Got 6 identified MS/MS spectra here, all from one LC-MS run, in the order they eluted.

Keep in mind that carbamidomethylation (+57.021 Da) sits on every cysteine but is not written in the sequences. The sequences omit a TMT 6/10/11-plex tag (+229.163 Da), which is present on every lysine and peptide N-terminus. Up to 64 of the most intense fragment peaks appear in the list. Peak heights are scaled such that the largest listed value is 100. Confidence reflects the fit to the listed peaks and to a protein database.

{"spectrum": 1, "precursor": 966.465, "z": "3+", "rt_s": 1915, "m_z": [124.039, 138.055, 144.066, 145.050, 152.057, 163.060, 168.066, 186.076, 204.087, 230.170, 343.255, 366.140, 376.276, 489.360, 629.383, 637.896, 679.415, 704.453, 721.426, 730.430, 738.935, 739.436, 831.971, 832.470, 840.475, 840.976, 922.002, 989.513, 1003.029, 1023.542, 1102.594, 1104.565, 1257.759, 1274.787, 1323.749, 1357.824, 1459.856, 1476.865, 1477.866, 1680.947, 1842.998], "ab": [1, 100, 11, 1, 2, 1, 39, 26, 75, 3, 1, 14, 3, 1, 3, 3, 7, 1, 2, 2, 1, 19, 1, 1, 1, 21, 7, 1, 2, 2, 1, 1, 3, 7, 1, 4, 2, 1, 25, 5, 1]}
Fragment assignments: y1 at 376.276; y2 at 489.360; y4 at 704.453; b1 at 343.255; ox HexNAc fragment at 138.055; ox HexNAc fragment at 144.066; ox HexNAc-2H2O at 168.066; ox HexNAc-H2O at 186.076; ox HexNAc at 204.087; ox HexHexNAc at 366.140; Y0++ at 637.896; Y1++ at 739.436; Y2++ at 840.976; Y3++ at 922.002; Y4++ at 1003.029; Y0 at 1274.787; Y1 at 1477.866; Y2 at 1680.947; Y3 at 1842.998; whole tag at 230.170
What it could be:
#1 LN[Glycan:HexNAc4Hex5]NSQIK - 0.90
Mods: an N-glycan of composition HexNAc4Hex5 on N2

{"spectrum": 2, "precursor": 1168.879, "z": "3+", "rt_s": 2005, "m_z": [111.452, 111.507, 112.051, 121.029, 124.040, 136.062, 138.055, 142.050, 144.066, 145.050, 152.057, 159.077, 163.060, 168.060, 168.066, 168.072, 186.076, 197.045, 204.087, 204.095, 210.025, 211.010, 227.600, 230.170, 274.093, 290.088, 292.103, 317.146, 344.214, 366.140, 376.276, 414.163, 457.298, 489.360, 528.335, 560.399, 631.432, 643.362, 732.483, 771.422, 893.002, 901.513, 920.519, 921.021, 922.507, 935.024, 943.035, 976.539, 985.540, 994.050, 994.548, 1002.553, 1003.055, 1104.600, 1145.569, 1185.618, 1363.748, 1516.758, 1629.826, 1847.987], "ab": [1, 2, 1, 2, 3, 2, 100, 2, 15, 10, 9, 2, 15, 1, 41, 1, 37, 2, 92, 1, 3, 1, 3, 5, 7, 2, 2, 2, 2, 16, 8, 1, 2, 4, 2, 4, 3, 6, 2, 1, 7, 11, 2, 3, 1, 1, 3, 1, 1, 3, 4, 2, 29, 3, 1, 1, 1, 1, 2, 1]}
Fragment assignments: y1 at 376.276; y2 at 489.360; y3 at 560.399; y4 at 631.432; y5 at 732.483; b1 at 344.214; b2 at 457.298; b3 at 528.335; b4 at 643.362; b5 at 771.422; ox HexNAc fragment at 138.055; ox HexNAc fragment at 144.066; ox HexNAc-2H2O at 168.066; ox HexNAc-H2O at 186.076; ox HexNAc at 204.087; ox HexHexNAc at 366.140; Y0++ at 901.513; Y1++ at 1003.055; Y2++ at 1104.600; Y3++ at 1185.618; whole tag at 230.170
What it could be:
#1 NLADQGNQTAAIK carrying about 1703 Da of N-glycan of unsettled composition - 0.90

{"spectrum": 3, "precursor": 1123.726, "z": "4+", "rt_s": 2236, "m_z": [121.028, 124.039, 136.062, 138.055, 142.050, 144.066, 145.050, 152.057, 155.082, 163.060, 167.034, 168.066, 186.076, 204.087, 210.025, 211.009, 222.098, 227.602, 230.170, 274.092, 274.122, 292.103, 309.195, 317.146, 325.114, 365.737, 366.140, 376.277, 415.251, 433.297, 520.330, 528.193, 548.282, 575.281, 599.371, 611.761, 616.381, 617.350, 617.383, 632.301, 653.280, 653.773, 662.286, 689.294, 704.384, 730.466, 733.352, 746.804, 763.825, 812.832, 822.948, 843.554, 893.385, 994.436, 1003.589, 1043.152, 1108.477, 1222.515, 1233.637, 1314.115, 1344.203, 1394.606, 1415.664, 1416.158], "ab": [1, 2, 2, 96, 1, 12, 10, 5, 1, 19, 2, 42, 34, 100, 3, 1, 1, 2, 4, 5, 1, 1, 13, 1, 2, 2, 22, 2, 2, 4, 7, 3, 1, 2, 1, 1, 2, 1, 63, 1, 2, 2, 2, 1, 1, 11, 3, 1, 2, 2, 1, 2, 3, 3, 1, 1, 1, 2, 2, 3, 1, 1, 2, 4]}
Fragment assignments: y1 at 376.277; y2 at 433.297; y3 at 520.330; y4 at 617.383; y4++ at 309.195; y5 at 730.466; y5++ at 365.737; y6 at 843.554; y7 at 1003.589; y9 at 1233.637; b2 at 415.251; b3 at 575.281; b4 at 632.301; b5 at 733.352; b6 at 893.385; b7 at 994.436; b8 at 1108.477; b9 at 1222.515; b11 at 1394.606; y4-H2O at 599.371; ox HexNAc fragment at 138.055; ox HexNAc fragment at 144.066; ox HexNAc-2H2O at 168.066; ox HexNAc-H2O at 186.076; ox HexNAc at 204.087; ox HexHexNAc at 366.140; ox Hex2HexNAc at 528.193; Y0++ at 1314.115; Y1++ at 1415.664; internal-CI at 274.122; whole tag at 230.170; Y1++ isotope at 1416.158
What it could be:
#1 GQCGTCTNNTADDCILPSGK plus an N-glycan near 1865 Da; its composition is open - 0.90

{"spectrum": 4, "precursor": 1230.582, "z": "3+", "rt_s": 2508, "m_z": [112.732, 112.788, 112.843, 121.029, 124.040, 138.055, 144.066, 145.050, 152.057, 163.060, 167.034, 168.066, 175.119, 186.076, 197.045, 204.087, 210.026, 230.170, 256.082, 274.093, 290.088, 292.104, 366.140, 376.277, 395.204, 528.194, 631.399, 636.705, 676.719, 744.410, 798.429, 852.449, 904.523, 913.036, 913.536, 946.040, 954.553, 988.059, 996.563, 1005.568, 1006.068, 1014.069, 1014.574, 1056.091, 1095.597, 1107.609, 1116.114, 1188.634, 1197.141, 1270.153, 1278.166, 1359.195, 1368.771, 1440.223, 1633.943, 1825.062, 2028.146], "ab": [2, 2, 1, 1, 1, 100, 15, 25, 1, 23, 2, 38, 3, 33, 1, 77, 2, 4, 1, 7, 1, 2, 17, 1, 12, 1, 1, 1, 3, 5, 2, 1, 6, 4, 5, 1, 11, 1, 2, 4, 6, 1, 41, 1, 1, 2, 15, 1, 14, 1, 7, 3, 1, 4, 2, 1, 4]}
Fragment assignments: y1 at 175.119; y3 at 395.204; y10 at 1368.771; b11-NH3 at 1633.943; ox HexNAc fragment at 138.055; ox HexNAc fragment at 144.066; ox HexNAc-2H2O at 168.066; ox HexNAc-H2O at 186.076; ox HexNAc at 204.087; ox HexHexNAc at 366.140; ox Hex2HexNAc at 528.194; Y1+++ at 676.719; Y2+++ at 744.410; Y3+++ at 798.429; Y4+++ at 852.449; Y0++ at 913.036; Y1++ at 1014.574; Y2++ at 1116.114; Y3++ at 1197.141; Y4++ at 1278.166; Y5++ at 1359.195; Y0 at 1825.062; Y1 at 2028.146; whole tag at 230.170; Y0++ isotope at 913.536
What it could be:
#1 NLTSTVLKDGYR, glycosylated (about 1865 Da of glycan, composition uncertain) - 0.90

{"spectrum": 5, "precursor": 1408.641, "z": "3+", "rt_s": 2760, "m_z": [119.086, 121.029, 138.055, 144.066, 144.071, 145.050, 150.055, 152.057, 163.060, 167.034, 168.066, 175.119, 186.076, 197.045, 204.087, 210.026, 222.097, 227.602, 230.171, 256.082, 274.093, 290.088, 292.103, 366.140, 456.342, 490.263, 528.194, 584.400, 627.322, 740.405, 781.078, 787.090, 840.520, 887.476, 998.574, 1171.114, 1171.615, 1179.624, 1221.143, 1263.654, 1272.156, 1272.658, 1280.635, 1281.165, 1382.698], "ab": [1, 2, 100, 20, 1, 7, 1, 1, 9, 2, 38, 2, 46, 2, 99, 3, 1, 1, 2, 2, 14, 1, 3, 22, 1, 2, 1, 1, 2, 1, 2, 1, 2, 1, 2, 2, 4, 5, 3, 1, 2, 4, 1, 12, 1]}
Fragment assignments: y1 at 175.119; y4 at 490.263; y5 at 627.322; y6 at 740.405; y7 at 887.476; b2 at 456.342; b3 at 584.400; b5 at 840.520; y2-NH3++ at 144.071; ox HexNAc fragment at 138.055; ox HexNAc fragment at 144.066; ox HexNAc-2H2O at 168.066; ox HexNAc-H2O at 186.076; ox HexNAc at 204.087; ox HexHexNAc at 366.140; ox Hex2HexNAc at 528.194; Y0++ at 1179.624; Y1++ at 1281.165; Y2++ at 1382.698; whole tag at 230.171
What it could be:
#1 LLQQQSNQSSQFLHSVER plus an N-glycan near 1865 Da; its composition is open, taking the precursor as the M+1 isotope peak - 0.90

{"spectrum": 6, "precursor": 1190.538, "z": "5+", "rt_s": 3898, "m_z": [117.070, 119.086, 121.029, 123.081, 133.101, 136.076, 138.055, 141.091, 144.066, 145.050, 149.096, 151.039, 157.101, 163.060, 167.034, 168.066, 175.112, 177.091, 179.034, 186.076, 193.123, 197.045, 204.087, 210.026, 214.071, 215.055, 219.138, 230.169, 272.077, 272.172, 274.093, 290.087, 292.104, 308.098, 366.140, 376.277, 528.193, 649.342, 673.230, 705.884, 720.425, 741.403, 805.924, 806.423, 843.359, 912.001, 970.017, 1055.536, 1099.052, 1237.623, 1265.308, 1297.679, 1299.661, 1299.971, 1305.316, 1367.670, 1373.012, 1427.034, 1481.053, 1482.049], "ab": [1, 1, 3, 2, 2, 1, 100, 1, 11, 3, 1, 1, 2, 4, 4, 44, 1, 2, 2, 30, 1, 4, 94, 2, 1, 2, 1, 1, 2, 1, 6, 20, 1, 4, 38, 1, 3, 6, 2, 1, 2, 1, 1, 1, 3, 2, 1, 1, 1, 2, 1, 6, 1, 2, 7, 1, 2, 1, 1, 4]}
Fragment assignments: y2 at 272.172; y7 at 843.359; y9 at 1297.679; y9++ at 649.342; y10++ at 705.884; y11++ at 741.403; y12++ at 805.924; y14++ at 912.001; y17++ at 1055.536; y18++ at 1099.052; y22++ at 1367.670; ox HexNAc fragment at 138.055; ox HexNAc fragment at 144.066; ox HexNAc-2H2O at 168.066; ox HexNAc-H2O at 186.076; ox HexNAc at 204.087; ox NeuAc-H2O at 274.093; ox NeuAc at 292.104; ox HexHexNAc at 366.140; ox Hex2HexNAc at 528.193; Y0+++ at 1237.623; Y1+++ at 1305.316; Y2+++ at 1373.012; Y3+++ at 1427.034; Y4+++ at 1481.053; Imm-Y at 136.076; whole tag at 230.169; y12++ isotope at 806.423
What it could be:
#1 IANFSQSCTLYSGDDLVEALPKPCPGCPR plus an N-glycan near 2238 Da; its composition is open - 0.90

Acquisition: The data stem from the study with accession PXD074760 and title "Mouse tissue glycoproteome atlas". Species sampled: Mus musculus. Conditions of this sample: strain: C57BL/6N; material: small intestine; extract: glycopeptide enriched (ZIC-HILIC); sex: 5 male and 5 female mice plus pooled reference in one TMT set. For digestion, trypsin was used. Setup: Orbitrap Exploris 240, HCD.